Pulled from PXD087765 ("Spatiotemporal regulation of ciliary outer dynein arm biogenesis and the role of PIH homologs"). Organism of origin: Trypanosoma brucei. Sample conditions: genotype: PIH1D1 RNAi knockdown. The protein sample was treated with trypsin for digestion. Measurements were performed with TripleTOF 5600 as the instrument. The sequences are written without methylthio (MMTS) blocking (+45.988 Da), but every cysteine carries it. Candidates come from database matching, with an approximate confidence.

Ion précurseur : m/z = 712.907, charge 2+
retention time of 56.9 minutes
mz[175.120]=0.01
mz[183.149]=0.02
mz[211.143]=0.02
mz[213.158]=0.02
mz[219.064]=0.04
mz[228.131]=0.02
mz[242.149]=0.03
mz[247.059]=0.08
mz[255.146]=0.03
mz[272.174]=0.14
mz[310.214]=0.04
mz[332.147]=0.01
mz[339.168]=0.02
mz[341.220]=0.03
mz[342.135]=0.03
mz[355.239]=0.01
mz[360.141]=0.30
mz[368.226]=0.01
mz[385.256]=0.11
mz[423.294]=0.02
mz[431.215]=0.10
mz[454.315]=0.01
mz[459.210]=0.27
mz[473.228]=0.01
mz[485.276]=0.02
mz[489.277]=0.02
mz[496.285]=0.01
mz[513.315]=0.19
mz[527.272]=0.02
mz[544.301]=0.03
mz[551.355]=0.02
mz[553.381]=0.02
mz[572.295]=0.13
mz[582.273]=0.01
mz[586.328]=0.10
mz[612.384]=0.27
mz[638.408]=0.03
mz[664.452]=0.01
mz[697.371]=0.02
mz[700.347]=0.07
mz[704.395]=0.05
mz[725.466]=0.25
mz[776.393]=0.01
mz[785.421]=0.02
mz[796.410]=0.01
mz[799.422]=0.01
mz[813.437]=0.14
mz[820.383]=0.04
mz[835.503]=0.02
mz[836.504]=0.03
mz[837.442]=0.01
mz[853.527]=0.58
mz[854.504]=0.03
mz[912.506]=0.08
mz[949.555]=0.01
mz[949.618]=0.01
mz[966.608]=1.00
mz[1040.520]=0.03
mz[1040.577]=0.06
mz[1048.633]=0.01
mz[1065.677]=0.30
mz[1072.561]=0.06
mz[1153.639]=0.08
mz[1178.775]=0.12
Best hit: CPLVLQLVQLPR - 99%
Modifications: only the fixed ones | Calculated monoisotopic mass: 1423.8043 Da | Matched intensity: 90% | Bonds covered: 11 of 11 | Stretches of unproven order: none
Explained peaks:
y1: 175.120
PL-CO internal: 183.149
PL internal: 211.143
LV internal: 213.158
a2: 219.064
VQ internal: 228.131
LQ internal: 242.149
b2: 247.059
y2-NH3: 255.146
y2: 272.174
PLV internal: 310.214
a3: 332.147
VLQ internal: 341.220
b3-H2O: 342.135
LQL internal: 355.239
b3: 360.141
y3-NH3: 368.226
y3: 385.256
PLVL internal: 423.294
a4: 431.215
b4: 459.210
y4-NH3: 496.285
y4: 513.315
a5: 544.301
PLVLQ internal: 551.355
b5: 572.295
y5: 612.384
y11^2: 638.408
b6: 700.347
p-NH3^2: 704.395
y6: 725.466
b7-NH3: 796.410
b7: 813.437
y7-NH3: 836.504
y7: 853.527
b8: 912.506
y8: 966.608
b9: 1040.577
y9: 1065.677
b10: 1153.639
y10: 1178.775